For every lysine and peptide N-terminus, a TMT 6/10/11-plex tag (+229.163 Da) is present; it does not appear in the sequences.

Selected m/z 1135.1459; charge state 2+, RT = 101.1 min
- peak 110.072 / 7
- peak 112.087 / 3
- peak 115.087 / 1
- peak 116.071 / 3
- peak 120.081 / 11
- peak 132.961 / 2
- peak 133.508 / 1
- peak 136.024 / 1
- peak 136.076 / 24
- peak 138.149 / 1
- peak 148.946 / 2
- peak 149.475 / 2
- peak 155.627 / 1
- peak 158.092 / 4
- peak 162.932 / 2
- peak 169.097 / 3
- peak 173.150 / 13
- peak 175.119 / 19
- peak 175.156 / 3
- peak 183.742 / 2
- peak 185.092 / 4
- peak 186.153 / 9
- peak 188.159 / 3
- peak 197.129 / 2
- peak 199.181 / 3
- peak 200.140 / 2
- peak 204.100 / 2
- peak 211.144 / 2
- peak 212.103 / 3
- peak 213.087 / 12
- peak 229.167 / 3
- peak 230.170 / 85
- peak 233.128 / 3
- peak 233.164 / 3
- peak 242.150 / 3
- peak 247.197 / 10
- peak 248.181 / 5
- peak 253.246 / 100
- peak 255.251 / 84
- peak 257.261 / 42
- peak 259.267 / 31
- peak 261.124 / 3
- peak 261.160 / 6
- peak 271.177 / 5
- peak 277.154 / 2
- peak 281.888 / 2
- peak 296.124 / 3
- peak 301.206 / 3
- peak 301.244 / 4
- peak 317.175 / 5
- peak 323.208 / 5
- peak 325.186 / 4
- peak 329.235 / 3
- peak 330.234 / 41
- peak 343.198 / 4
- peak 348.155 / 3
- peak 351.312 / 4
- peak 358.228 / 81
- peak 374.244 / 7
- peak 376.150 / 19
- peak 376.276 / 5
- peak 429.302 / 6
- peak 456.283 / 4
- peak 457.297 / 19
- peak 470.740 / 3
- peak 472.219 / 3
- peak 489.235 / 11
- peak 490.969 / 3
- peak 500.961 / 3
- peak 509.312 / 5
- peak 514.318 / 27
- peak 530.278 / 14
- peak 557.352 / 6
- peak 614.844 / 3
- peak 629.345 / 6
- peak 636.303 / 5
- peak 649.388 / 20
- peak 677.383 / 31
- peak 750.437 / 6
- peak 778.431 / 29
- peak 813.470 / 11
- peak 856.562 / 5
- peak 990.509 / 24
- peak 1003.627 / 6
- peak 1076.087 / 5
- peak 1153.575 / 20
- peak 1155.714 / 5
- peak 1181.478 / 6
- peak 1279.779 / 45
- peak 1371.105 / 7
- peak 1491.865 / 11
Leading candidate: QVGYTPDYLFLLQTILR
Estimated confidence: 0.99
Close rivals: none found
Intensity explained: 53%; Order not shown by the fragments: P6-D7, L11-L16
Ions assigned: 112.087 = imm(R-NH3), 120.081 = imm(F), 136.076 = imm(Y), 158.092 = y1-NH3, 175.119 = y1, 230.170 = tag ion, 271.177 = y2-NH3, 325.186 = int. LQT-H2O, 330.234 = a1, 343.198 = int. LQT, 358.228 = b1, 374.244 = int. LFL, 376.150 = int. PDY, 429.302 = a2, 456.283 = int. LLQT, 457.297 = b2, 489.235 = int. PDYL, 514.318 = b3, 636.303 = int. PDYLF, 649.388 = a4, 677.383 = b4, 750.437 = a5, 778.431 = b5, 856.562 = y7, 990.509 = b7, 1003.627 = y8, 1153.575 = b8, 1279.779 = y10, 1491.865 = y12

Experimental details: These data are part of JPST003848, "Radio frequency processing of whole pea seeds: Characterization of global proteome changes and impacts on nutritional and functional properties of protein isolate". The sample analysed here came from Lathyrus oleraceus subsp. oleraceus. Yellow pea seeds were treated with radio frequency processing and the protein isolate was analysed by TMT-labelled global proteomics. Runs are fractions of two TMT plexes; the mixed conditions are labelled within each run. Conditions of this sample: material: seed protein isolate. The peptides result from digestion with trypsin. Acquisition instrument: Q Exactive.